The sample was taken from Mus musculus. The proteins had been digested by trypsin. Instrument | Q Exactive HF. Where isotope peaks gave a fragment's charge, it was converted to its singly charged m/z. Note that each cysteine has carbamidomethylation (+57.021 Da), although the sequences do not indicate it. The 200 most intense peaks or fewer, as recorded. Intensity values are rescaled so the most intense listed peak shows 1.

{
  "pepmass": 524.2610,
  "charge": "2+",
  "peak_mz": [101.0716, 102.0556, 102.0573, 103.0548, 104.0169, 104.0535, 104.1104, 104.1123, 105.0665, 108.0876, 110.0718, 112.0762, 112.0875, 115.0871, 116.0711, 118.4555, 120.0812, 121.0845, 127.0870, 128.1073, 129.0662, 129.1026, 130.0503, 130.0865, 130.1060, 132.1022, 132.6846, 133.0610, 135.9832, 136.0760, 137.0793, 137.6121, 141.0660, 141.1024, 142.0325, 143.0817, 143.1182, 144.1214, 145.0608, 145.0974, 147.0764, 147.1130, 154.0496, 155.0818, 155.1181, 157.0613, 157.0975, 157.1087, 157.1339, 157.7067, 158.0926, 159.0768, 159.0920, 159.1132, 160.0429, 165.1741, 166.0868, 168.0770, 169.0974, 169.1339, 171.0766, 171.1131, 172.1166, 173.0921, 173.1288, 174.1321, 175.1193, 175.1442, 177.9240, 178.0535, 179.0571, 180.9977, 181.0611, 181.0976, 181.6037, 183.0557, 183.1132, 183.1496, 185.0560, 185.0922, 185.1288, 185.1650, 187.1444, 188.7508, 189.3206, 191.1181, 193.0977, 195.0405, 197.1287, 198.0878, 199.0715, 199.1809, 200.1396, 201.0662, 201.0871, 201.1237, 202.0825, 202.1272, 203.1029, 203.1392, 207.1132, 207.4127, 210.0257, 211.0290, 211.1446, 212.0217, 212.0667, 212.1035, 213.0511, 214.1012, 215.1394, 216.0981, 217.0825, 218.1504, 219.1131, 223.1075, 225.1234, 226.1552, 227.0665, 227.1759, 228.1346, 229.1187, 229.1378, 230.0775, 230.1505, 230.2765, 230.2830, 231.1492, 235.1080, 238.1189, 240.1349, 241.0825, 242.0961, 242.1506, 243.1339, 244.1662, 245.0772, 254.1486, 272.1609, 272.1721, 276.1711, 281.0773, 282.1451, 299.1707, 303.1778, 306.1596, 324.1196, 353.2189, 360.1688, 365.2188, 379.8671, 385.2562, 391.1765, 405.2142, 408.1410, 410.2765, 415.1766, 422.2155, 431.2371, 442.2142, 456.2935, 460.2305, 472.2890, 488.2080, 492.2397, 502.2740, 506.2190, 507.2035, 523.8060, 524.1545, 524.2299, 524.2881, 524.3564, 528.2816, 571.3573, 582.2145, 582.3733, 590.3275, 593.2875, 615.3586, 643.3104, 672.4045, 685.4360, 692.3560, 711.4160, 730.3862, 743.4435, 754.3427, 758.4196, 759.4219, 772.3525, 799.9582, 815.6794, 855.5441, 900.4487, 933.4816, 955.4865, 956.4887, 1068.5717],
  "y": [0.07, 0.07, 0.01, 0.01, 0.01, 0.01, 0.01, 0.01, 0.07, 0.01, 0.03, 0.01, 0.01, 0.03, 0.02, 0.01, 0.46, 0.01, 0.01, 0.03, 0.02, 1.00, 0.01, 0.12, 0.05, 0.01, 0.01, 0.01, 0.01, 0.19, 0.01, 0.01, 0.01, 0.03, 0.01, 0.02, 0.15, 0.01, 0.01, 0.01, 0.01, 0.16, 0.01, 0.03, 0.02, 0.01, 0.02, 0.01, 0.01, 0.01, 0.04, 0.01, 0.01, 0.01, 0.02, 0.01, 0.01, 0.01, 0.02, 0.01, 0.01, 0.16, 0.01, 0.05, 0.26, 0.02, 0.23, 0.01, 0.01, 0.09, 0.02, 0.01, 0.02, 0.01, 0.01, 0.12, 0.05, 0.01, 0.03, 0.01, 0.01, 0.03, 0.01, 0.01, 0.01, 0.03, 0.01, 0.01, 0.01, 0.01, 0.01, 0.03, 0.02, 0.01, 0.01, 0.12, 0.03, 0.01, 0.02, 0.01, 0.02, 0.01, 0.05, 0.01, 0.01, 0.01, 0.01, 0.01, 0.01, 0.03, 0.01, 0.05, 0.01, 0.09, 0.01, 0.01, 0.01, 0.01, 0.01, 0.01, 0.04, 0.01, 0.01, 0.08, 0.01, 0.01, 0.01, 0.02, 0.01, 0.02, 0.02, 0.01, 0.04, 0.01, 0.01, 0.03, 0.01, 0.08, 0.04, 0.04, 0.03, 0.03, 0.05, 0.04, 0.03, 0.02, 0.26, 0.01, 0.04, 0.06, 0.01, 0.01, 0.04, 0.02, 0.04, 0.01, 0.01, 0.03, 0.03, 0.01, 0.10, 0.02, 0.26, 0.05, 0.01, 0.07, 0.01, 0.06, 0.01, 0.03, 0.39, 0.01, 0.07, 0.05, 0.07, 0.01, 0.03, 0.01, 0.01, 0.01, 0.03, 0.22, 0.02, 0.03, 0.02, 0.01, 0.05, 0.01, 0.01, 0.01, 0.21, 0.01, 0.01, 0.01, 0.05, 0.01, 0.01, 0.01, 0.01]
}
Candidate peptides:
1. FKEDYFAK	0.99
Theoretical neutral mass: 1046.5073 Da
Cleavages seen: 7 of 7
Neutral mass: 1046.507 Da
Specificity: one end was not made by the enzyme
Stretches of unproven order: none
Explained peaks: 147.1130 [y1 +K], 218.1504 [y2 +A], 365.2188 [y3 +F], 528.2816 [y4 +Y], 643.3104 [y5 +D], 772.3525 [y6 +E], 900.4487 [y7 +K], 276.1711 [b2 +FK], 405.2142 [b3 +E], 129.1026 [y1-18], 130.0865 [y1-17], 200.1396 [y2-18], 201.1237 [y2-17], 754.3427 [y6-18], 442.2142 [y7-17^2], 408.1410 [internal EDY], 102.0556 [imm E], 120.0812 [imm F], 136.0760 [imm Y], 121.0845 [imm F 13C], 130.1060 [y1-18 13C], 137.0793 [imm Y 13C], 202.1272 [y2-17 13C]